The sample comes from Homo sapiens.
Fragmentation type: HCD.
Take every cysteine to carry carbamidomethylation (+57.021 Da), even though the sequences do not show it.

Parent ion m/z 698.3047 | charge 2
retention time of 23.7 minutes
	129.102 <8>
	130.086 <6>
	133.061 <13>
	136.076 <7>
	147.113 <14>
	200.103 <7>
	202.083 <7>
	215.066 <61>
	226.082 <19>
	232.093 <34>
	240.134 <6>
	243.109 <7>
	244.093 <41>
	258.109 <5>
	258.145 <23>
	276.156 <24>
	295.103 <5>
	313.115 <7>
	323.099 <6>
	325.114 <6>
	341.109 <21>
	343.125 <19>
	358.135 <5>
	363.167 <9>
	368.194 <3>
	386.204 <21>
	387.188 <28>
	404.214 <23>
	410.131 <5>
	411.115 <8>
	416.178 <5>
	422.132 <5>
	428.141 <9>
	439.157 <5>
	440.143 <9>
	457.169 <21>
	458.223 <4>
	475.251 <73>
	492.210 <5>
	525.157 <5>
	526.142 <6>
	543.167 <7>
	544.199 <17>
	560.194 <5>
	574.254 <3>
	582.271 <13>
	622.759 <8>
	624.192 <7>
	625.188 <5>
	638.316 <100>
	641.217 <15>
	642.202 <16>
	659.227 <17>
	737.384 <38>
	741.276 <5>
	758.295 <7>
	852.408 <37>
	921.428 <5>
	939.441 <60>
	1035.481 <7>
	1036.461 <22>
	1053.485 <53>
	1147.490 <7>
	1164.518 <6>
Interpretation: (ac)-GDQNSDVYAQEK (0.99)
Theoretical neutral mass: 1394.5950 Da
Share of listed intensity explained: 82%
From protein: Farnesyl pyrophosphate synthase (FDPS, P14324)
Residues: 69-80
Species: Homo sapiens
Measured neutral mass: 1394.595 Da
Stretches of unproven order: G1-D2
Peak annotations:
129.10  y1-H2O
130.09  y1-NH3
136.08  imm(Y)
147.11  y1
200.10  internal-AQ
202.08  internal-NS
215.07  b2
243.11  internal-QN
244.09  internal-DQ
258.11  internal-QE
258.15  y2-H2O
276.16  y2
325.11  b3-H2O
343.13  b3
358.14  internal-DQN
363.17  internal-YAQ
386.20  y3-H2O
387.19  y3-NH3
404.21  y3
416.18  internal-NSDV
439.16  b4-H2O
440.14  b4-NH3
457.17  b4
458.22  y4-NH3
475.25  y4
492.21  internal-YAQE
544.20  b5
582.27  y10-H2O++
638.32  y5
641.22  b6-H2O
642.20  b6-NH3
659.23  b6
737.38  y6
741.28  b7-NH3
758.30  b7
852.41  y7
921.43  y8-H2O
939.44  y8
1035.48  y9-H2O
1036.46  y9-NH3
1053.49  y9
1164.52  y10-NH3